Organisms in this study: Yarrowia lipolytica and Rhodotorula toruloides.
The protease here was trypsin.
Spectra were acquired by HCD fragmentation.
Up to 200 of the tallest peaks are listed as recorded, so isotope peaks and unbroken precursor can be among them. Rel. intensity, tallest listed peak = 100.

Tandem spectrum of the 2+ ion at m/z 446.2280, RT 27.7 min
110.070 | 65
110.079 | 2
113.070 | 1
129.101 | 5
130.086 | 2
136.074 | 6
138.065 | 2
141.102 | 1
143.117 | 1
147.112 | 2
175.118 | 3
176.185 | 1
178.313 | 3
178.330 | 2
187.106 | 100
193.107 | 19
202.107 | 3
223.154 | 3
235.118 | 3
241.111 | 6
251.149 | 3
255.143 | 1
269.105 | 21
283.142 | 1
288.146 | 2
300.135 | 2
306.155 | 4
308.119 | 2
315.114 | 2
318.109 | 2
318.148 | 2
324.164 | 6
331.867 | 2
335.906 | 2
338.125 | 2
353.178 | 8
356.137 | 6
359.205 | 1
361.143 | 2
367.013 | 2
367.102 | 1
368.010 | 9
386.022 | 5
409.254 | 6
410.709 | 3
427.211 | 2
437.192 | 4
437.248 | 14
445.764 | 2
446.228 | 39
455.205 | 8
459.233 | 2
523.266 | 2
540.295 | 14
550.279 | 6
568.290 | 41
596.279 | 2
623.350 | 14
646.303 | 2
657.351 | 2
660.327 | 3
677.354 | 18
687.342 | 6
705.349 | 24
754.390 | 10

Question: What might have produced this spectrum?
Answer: HMSVLHPA
Reliability: 0.99

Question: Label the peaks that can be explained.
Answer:
  110.070 Imm-H
  187.106 y_2+
  223.154 internal-LH-CO
  235.118 internal-HP
  241.111 a_2+
  251.149 internal-LH
  269.105 b_2+
  300.135 internal-MSV-H2O
  306.155 y_3-H2O+
  318.148 internal-MSV
  324.164 y_3+
  338.125 b_3-H2O+
  353.178 b_6++
  356.137 b_3+
  427.211 a_4+
  437.192 b_4-H2O+
  437.248 y_4+
  446.228 precursor++
  455.205 b_4+
  540.295 a_5+
  550.279 b_5-H2O+
  568.290 b_5+
  623.350 y_6+
  677.354 a_6+
  687.342 b_6-H2O+
  705.349 b_6+
  754.390 y_7+

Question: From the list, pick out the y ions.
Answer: y2, y3, y4, y6 and y7.

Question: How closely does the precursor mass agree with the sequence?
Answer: The theoretical value, m/z 446.2289, yields a relative error of -2.0 ppm.